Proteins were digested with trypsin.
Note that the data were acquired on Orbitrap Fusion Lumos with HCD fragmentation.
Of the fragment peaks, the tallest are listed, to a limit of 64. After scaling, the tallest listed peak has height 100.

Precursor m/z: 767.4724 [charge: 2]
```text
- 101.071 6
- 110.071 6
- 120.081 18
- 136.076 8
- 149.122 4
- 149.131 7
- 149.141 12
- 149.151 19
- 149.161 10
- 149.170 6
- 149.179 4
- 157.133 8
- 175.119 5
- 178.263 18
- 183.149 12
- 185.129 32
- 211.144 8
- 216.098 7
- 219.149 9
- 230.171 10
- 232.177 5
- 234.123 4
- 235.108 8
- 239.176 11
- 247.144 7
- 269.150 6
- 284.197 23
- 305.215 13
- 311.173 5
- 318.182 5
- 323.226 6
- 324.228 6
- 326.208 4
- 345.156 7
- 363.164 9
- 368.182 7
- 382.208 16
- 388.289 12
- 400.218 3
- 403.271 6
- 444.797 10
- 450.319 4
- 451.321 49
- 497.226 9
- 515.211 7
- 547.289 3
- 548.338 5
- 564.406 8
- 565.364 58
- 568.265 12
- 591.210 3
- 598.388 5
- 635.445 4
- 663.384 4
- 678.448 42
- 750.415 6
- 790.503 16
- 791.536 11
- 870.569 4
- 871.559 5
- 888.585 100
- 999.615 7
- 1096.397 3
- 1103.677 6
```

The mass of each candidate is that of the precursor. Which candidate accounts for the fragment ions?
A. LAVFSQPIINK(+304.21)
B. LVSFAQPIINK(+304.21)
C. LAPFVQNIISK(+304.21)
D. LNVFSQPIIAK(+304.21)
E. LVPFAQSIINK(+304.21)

Option: A; peptide: LAVFSQPIINK(+304.21). Matched b and y ion counts: 9 for A, 6 for B, 2 for C, 2 for D and 4 for E.

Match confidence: high, 99%
Fragment assignments: immonium Q = 101.071 | immonium F = 120.081 | a2 = 157.133 | int PI-CO = 183.149 | b2 = 185.129 | int PI = 211.144 | int SQ = 216.098 | int VF-CO = 219.149 | int FS = 235.108 | int VF = 247.144 | b3 = 284.197 | tag ion = 305.215 | int AVF = 318.182 | int PII = 324.228 | y5^2 = 444.797 | y1 = 451.321 | y2-NH3 = 548.338 | y2 = 565.364 | y3 = 678.448 | y4 = 791.536 | y5-NH3 = 871.559 | y5 = 888.585 | y6-NH3 = 999.615 | y7 = 1103.677